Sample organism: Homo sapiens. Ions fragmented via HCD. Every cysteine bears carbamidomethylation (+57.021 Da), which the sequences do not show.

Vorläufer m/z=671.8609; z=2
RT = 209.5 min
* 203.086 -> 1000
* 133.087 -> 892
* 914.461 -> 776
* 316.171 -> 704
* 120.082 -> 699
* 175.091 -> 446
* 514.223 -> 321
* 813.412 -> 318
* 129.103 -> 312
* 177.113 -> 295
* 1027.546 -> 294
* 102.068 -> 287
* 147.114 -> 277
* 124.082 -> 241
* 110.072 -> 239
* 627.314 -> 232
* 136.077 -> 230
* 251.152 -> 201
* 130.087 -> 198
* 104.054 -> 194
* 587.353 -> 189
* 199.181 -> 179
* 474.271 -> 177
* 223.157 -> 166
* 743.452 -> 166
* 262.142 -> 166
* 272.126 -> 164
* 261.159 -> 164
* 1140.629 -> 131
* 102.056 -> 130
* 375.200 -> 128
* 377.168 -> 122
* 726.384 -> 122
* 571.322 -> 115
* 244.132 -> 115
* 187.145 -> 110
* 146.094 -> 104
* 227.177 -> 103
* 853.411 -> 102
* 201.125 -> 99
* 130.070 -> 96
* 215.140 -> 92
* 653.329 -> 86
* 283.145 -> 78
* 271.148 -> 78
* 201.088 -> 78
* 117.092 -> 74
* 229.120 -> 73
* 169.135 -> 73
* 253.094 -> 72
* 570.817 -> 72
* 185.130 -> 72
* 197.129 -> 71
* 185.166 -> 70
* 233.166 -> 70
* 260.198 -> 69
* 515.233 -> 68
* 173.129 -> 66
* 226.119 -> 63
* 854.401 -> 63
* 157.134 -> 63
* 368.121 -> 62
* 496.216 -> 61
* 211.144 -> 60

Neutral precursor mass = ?
Result 1341.707 Da; calc: (m/z − 1.00728) × 2.

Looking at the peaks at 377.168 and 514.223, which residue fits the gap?
Taking the difference yields 137.055, in agreement with histidine (H), residue mass 137.059.

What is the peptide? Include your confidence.
MALLTSVLHDDK
Reliability: 0.99

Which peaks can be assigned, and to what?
{"y1+": 147.114, "y2+": 262.142, "y3+": 377.168, "y4+": 514.223, "y5+": 627.314, "y6+": 726.384, "y7+": 813.412, "y8+": 914.461, "y9+": 1027.546, "y10+": 1140.629, "y10++": 570.817, "b2+": 203.086, "b3+": 316.171, "y1-H2O+": 129.103, "y1-NH3+": 130.087, "y2-H2O+": 244.132, "y4-H2O+": 496.216, "a2+": 175.091, "int(AL-CO)": 157.134, "int(AL)": 185.130, "int(LT-CO)": 187.145, "int(LT-H2O)": 197.129, "int(LL-CO)": 199.181, "int(LT)": 215.140, "int(LH-CO)": 223.157, "int(LL)": 227.177, "int(LH)": 251.152, "int(HD)": 253.094, "int(HDD)": 368.121, "M immonium": 104.054, "H immonium": 110.072}